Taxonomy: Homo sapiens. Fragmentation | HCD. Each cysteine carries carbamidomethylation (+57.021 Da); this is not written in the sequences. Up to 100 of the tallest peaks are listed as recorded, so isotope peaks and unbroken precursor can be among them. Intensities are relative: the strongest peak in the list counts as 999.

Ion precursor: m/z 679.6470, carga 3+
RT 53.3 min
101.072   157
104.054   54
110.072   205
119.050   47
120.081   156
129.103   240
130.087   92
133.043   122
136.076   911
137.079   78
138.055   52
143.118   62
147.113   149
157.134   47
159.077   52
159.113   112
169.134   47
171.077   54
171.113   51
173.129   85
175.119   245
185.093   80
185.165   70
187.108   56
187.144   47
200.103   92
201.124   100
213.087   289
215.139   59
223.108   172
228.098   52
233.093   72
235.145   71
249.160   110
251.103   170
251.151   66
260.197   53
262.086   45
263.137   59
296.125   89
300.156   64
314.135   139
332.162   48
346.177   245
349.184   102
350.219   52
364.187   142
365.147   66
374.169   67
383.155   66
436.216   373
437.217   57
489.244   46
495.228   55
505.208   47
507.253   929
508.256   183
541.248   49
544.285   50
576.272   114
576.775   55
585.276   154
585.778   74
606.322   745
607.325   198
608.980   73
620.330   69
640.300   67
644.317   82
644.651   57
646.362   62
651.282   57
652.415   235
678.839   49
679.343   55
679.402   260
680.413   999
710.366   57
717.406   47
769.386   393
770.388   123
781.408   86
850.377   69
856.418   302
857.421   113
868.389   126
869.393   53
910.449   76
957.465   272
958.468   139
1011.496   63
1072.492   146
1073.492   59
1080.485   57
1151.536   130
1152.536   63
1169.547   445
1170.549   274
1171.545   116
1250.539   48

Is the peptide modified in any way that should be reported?
No.

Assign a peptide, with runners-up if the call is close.
YSLMSSAQPDTSYVASSSR (firm, 99%)

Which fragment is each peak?
101.072 imm(Q), 104.054 imm(M), 136.076 imm(Y), 137.079 imm(Y) iso1, 143.118 int(VA-CO), 159.077 int(SA), 171.113 int(VA), 173.129 int(SL-CO), 175.119 y1, 185.093 int(PD-CO), 200.103 int(AQ), 201.124 int(SL), 213.087 int(PD), 223.108 a2, 233.093 b2-H2O, 235.145 int(YV-CO), 251.103 b2, 263.137 int(YV), 296.125 int(PDT-H2O), 314.135 int(PDT), 332.162 int(SLM), 346.177 b3-H2O, 349.184 y3, 364.187 b3, 374.169 int(SSAQ), 436.216 y4, 437.217 y4 iso1, 489.244 y5-H2O, 495.228 b4, 507.253 y5, 508.256 y5 iso1, 576.272 y11-H2O^2, 576.775 y11-H2O^2 iso1, 585.276 y11^2, 585.778 y11^2 iso1, 606.322 y6, 607.325 y6 iso1, 640.300 y12-H2O^2, 651.282 b6-H2O, 769.386 y7, 770.388 y7 iso1, 850.377 b8-H2O, 856.418 y8, 857.421 y8 iso1, 868.389 b8, 869.393 b8 iso1, 957.465 y9, 958.468 y9 iso1, 1072.492 y10, 1073.492 y10 iso1, 1151.536 y11-H2O, 1152.536 y11-H2O iso1, 1169.547 y11, 1170.549 y11 iso1, 1171.545 y11 iso2, 1250.539 b12-H2O